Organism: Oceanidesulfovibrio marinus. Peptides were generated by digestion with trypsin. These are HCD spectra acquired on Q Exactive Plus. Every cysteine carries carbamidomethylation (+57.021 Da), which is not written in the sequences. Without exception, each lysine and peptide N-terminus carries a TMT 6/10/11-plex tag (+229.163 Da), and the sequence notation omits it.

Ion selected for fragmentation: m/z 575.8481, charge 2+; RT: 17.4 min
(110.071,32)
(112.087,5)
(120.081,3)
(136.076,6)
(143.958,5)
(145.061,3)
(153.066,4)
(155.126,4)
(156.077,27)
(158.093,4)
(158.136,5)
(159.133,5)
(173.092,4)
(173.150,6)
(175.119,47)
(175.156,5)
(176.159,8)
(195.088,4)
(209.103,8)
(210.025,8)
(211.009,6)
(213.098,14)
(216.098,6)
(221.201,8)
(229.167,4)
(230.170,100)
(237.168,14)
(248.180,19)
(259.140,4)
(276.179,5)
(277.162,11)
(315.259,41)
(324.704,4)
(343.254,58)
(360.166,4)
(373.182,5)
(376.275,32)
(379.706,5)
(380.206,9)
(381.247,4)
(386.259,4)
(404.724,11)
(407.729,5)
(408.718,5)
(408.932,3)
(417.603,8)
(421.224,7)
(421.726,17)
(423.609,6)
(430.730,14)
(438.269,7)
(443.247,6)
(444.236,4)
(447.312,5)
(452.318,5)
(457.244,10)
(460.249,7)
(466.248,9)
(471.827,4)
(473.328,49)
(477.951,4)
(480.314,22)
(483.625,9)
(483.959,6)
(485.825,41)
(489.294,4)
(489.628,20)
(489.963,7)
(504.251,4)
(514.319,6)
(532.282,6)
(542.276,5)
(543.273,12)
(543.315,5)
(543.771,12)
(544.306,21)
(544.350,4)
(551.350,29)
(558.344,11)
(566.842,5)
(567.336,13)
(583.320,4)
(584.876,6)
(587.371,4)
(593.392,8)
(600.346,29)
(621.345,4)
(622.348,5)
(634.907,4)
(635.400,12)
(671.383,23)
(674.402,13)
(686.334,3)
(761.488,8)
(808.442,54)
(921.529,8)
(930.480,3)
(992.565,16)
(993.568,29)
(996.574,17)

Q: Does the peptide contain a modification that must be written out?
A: The answer is no.

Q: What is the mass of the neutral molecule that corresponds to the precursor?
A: 1149.682 Da, found by subtracting 1.00728 from the m/z and multiplying the difference by 2.

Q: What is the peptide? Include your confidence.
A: {"IHAPINTR": 0.99}

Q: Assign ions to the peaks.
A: 230.170 whole tag, 343.254 b1, 808.442 y7, 175.119 y1, 315.259 a1, 110.071 imm H, 600.346 y5, 551.350 b3, 671.383 y6, 480.314 b2, 567.336 precursor-NH3++, 404.724 y7++, 761.488 b5, 438.269 b6++, 452.318 a2, 112.087 imm R-NH3, 373.182 y3-NH3, 566.842 precursor-H2O++, 583.320 y5-NH3, 158.093 y1-NH3, 259.140 y2-NH3, 324.704 b4++, 381.247 b5++

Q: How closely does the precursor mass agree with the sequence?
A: Taking 575.8483 as the calculated m/z, the error equals -0.4 ppm.

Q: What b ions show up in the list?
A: b1, b2, b3, b4, b5 and b6.

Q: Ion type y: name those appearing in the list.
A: y1, y5, y6 and y7.

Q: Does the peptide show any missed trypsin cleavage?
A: Count: 0.